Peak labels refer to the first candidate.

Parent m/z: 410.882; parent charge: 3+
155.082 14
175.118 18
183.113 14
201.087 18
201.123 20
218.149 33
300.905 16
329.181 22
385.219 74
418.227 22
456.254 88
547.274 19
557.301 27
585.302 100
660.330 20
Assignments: y2 at 218.15 | y4 at 418.23 | y5 at 547.27 | b3 at 385.22 | b4 at 456.25 | b5 at 585.30 | y2-17 at 201.12 | y3-18 at 329.18 | a5 at 557.30 | internal EA at 201.09
Suggested sequence: RVEAEVEAEAK (prob. 99%)
Modified residues: none
Chemical formula: C51H87N15O20
Theoretical neutral mass: 1229.6252 Da
Bond coverage: 6 of 10
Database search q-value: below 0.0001
Protein match: Outer membrane porin F (oprF, P13794)
Position in protein: 340-350
Protein's organism: Pseudomonas aeruginosa
Stretches of unproven order: R1-E3, A8-E9, A10-K11

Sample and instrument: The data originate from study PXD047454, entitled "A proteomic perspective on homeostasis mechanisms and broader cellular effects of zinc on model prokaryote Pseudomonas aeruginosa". The specimen is from Pseudomonas aeruginosa PAO1. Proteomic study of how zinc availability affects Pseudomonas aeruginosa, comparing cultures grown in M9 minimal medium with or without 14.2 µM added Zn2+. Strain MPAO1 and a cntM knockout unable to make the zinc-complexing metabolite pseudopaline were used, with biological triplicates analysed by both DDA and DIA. Cell pellets lysed in HEPES/SDS, benzonase, DTT/iodoacetamide, magnetic bead (SP3-like) clean-up, trypsin digestion; C18 nanoLC 240-min gradient on Q Exactive, DDA top10 and DIA 24 m/z windows. Conditions of this sample: material: cells; medium: M9 minimal medium; time: 16 h (mid-log phase). Peptides were produced with trypsin as the protease. The measurements were made on Q Exactive.